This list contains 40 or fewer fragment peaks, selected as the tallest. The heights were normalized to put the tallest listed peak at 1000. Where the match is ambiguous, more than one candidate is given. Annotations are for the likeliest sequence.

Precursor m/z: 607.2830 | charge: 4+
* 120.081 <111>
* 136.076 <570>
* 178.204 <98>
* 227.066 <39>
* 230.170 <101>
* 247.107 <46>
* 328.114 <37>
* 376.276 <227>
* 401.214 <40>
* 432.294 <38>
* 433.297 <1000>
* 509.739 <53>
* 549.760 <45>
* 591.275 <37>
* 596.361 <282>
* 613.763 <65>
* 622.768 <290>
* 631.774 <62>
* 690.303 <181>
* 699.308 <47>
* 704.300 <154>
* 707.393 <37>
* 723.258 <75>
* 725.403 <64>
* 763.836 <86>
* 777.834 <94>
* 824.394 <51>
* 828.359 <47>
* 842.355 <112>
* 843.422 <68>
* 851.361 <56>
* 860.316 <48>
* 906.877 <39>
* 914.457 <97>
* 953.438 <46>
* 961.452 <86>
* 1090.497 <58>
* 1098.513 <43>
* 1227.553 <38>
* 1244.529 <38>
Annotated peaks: 376.276 y1 | 433.297 y2 | 596.361 y3 | 725.403 y4 | 843.422 y11++ | 631.774 b10++ | 851.361 b13++ | 707.393 y4-H2O | 227.066 b2-H2O | 328.114 b3-H2O | 723.258 b6-H2O | 860.316 b7-H2O | 1244.529 b10-H2O | 622.768 b10-H2O++ | 704.300 b11-H2O++ | 777.834 b12-H2O++ | 842.355 b13-H2O++ | 906.877 b14-H2O++ | 120.081 immonium F | 136.076 immonium Y | 230.170 tag ion
Top candidate: EDTEEHHLRDYFEEYGK(tmt)
Confidence: fairly confident, 90%
Elemental formula: C104[13C]4H153N26[15N]O37 | Calculated monoisotopic mass: 2425.1025 Da | Bonds covered: 6 of 16 | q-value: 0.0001 | Species: Mus musculus | Stretches of unproven order: E1-H6, H7-D10, Y11-E13

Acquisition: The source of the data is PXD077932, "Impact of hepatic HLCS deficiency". Organism of origin: Mus musculus. Sample details: run type: fraction series; material: liver; genotype: Hlcs floxed; time: 24 h fasted; tmt mix: eGFP-injected control and iCre-injected Hlcs liver knockout; fraction: 8. The proteins were cleaved with trypsin. Tandem mass spectra were obtained on Orbitrap Fusion Lumos by means of HCD fragmentation.